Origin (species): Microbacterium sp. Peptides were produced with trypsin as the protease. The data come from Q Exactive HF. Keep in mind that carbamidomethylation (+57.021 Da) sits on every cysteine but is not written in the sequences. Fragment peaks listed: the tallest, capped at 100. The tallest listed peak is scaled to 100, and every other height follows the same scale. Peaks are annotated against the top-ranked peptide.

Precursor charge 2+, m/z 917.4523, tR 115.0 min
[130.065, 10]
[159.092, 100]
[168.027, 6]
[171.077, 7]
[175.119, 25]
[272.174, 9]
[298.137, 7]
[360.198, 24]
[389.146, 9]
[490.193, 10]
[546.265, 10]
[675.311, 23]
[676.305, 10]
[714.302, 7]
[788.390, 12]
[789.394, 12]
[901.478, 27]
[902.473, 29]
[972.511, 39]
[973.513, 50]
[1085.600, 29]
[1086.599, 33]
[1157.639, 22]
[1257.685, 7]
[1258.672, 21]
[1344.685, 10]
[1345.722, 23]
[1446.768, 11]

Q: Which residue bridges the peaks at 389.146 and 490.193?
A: The gap is 101.047, which matches threonine (T), residue mass 101.048.

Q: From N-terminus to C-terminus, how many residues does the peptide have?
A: 17 amino acid residues.

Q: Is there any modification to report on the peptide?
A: No modification to report.

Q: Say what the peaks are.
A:
- 175.119: y1
- 360.198: y3
- 546.265: y5
- 675.311: y6
- 788.390: y7
- 901.478: y8
- 972.511: y9
- 1085.600: y10
- 1257.685: y12
- 389.146: b3
- 490.193: b4
- 159.092: immonium W
- 789.394: y7 isotope
- 1086.599: y10 isotope

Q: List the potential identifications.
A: SDWTSTAIALLEADANR
Match confidence: high, 99%

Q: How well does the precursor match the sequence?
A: The deviation from the calculated m/z of 917.4525 is -0.2 ppm.

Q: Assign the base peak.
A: The ion immonium W gives the peak at m/z 159.092; it corresponds to the immonium ion of tryptophan.

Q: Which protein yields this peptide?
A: PLP-dependent cysteine synthase family protein (NMQ05_16115, A0ACD4B5K6, Microbacterium maritypicum), residues 2 to 18 (other genes whose proteins hold it: 2).